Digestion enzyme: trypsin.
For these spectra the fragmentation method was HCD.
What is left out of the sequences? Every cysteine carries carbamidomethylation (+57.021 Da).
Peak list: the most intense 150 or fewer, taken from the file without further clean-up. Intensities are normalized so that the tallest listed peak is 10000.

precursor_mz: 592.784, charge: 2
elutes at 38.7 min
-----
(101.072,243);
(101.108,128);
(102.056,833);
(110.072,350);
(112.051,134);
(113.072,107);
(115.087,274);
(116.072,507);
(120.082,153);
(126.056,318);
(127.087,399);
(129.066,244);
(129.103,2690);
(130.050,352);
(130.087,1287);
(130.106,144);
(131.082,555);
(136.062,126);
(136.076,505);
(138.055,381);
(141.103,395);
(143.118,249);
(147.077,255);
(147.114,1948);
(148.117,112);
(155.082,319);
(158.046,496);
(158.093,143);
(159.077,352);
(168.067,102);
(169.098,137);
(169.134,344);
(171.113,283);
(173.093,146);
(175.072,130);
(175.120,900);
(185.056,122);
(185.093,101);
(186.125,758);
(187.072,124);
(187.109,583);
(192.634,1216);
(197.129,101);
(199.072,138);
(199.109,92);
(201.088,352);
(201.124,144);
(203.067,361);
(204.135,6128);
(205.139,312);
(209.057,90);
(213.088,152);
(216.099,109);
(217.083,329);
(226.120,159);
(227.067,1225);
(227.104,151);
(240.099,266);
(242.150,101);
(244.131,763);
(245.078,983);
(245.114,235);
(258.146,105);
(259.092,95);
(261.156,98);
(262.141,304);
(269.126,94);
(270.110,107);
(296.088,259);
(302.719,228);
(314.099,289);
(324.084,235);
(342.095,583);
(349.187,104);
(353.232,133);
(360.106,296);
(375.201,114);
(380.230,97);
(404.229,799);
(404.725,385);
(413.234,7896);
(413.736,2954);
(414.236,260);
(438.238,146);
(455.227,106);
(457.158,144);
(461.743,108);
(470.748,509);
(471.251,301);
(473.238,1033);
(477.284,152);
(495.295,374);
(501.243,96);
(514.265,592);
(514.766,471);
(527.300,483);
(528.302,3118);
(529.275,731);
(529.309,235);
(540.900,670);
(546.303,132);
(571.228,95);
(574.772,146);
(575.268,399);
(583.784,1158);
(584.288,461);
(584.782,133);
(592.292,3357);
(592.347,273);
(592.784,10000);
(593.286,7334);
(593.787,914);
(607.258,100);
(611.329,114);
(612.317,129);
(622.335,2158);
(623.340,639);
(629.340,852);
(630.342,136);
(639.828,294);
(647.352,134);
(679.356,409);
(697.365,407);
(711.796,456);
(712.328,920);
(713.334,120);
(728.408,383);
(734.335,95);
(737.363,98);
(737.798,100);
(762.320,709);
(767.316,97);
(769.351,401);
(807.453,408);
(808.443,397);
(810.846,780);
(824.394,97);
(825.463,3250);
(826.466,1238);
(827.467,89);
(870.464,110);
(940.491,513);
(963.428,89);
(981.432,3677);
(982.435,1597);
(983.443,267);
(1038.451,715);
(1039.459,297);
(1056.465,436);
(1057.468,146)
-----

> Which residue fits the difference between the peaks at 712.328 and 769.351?
Observed 57.023, residue mass 57.021, matched to glycine (G).

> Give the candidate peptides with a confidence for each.
EN(+0.98)DPVRGPDGK, 0.99

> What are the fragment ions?
592.784 → precursor++
413.234 → y8++
593.286 → precursor++ isotope
204.135 → y2
981.432 → b9
825.463 → y8
413.736 → y8++ isotope
129.103 → y1-H2O
622.335 → int(PVRGPD)
147.114 → y1
982.435 → b9 isotope
130.087 → y1-NH3
826.466 → y8 isotope
227.067 → b2-H2O
583.784 → precursor-H2O++
473.238 → y5
245.078 → b2
712.328 → b6
593.787 → precursor++ 2nd isotope
629.340 → y6
102.056 → a1
404.229 → y8-H2O++
186.125 → y2-H2O
1038.451 → b10
623.340 → int(PVRGPD) isotope
187.109 → y2-NH3
342.095 → b3-H2O
940.491 → y9
470.748 → y9++
584.288 → precursor-H2O++ isotope
807.453 → y8-H2O
769.351 → b7
127.087 → int(GP-CO)
808.443 → y8-NH3
404.725 → y8-NH3++
728.408 → y7
169.134 → int(PV-CO)
217.083 → a2
155.082 → int(GP)
205.139 → y2 isotope
471.251 → y9++ isotope
1039.459 → b10 isotope
360.106 → b3
983.443 → b9 2nd isotope
414.236 → y8++ 2nd isotope
213.088 → int(DP)
130.106 → y1-H2O isotope
457.158 → b4
630.342 → y6 isotope
353.232 → int(PVR)
612.317 → y6-NH3
101.108 → imm K
713.334 → b6 isotope
611.329 → y6-H2O
148.117 → y1 isotope
461.743 → y9-H2O++
270.110 → int(GPD)
455.227 → y5-H2O
185.093 → int(DP-CO)
197.129 → int(PV)
963.428 → b9-H2O
827.467 → y8 2nd isotope

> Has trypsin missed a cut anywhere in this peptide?
The peptide has 1, after R6.

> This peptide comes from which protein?
Serine protease inhibitor Kazal-type 5 (SPINK5, Q9NQ38), residues 649 to 659.

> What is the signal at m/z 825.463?
m/z 825.463 represents y8, namely the last 8 residues (PVRGPDGK), charge 1+.